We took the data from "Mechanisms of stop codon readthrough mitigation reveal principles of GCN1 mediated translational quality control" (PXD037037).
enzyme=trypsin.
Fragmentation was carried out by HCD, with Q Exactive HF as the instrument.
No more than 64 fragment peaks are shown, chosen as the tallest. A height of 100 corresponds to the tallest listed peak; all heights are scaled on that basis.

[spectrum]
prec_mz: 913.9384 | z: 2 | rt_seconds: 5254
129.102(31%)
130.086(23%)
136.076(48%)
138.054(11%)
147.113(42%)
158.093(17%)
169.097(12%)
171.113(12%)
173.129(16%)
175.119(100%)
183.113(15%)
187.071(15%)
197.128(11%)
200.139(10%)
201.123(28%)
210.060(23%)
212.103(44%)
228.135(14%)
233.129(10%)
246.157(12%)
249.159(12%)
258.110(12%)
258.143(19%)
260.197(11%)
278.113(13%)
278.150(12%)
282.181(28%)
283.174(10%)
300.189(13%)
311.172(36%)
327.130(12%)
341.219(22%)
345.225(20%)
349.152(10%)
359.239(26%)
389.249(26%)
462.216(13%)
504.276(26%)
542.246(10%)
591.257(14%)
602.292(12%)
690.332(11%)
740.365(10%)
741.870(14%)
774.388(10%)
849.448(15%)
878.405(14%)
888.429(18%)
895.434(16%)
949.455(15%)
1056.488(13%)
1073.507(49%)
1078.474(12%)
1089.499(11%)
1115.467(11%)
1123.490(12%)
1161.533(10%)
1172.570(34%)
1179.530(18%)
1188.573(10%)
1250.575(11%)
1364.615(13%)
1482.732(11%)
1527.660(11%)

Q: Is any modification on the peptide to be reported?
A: No, nothing to report.

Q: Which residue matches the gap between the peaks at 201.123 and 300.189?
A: The interval measures 99.066 and matches valine (V), residue mass 99.068.

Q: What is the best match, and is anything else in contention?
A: LSVYNATEATSVEADEK (99%)

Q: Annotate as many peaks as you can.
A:
129.102: y1-H2O+
130.086: y1-NH3+
136.076: immonium Y
147.113: y1+
173.129: a2+
183.113: b2-H2O+
201.123: b2+
258.143: y2-H2O+
282.181: b3-H2O+
300.189: b3+
462.216: y4+
591.257: y5+
690.332: y6+
878.405: y8+
949.455: b9+
1078.474: y10+
1161.533: y11-H2O+
1179.530: y11+
1250.575: y12+
1364.615: y13+
1527.660: y14+

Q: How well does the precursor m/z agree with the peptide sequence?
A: Calculated m/z: 913.9364; error: +2.2 ppm.

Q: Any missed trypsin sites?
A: None present.